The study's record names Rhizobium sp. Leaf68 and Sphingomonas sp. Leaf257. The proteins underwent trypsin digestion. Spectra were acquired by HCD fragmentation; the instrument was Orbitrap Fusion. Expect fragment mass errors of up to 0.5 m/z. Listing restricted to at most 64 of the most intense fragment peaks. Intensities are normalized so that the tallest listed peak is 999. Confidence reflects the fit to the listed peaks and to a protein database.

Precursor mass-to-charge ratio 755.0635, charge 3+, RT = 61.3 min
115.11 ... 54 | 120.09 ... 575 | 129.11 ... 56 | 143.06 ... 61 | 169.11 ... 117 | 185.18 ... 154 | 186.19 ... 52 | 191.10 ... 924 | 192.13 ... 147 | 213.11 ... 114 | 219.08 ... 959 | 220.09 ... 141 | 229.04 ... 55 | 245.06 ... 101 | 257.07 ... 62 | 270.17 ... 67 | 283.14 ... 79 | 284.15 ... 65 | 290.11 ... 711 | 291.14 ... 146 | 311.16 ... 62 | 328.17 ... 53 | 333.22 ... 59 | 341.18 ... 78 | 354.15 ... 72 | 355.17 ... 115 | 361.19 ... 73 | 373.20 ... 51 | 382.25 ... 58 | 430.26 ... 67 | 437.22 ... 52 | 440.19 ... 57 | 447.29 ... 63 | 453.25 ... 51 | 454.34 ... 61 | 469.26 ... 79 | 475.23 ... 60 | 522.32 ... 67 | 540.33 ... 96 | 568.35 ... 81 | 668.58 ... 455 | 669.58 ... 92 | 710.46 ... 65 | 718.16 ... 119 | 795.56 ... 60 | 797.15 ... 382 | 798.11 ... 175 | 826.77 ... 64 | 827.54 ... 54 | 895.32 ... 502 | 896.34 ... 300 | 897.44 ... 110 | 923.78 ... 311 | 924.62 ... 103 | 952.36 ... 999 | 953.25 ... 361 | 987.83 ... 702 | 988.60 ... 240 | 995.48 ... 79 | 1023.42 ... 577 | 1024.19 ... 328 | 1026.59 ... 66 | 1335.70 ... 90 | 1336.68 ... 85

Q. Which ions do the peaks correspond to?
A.
ion	m/z
y3 +YVR	437.22
y6 +TQE	795.56
y11	1335.70
y11++	668.58
y12++ +V	718.16
y14++ +SA	797.15
y16++ +PV	895.32
y17++ +G	923.78
y18++ +G	952.36
y19++ +A	987.83
y20++ +A	1023.42
b2 +AF	219.08
b3 +A	290.11
b4 +A	361.19
b6 +GG	475.23
y2-NH3	257.07
a2	191.10
a4	333.22
a6	447.29
Imm-F	120.09
y11 isotope	1336.68

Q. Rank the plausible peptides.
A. AFAAGGPVSAVPDKVTTQEYVR
Match probability: 0.99

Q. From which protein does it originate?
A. Aminopeptidase N (HKX05_08615, A0A7Y7QSV3, Sphingomonas sanguinis), residues 492 to 513 (shared; other genes: 4).

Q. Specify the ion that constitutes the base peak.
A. It is y18++ at m/z 952.36: the last 18 residues (GGPVSAVPDKVTTQEYVR), charge 2+.

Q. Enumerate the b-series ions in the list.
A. b2, b3, b4 and b6.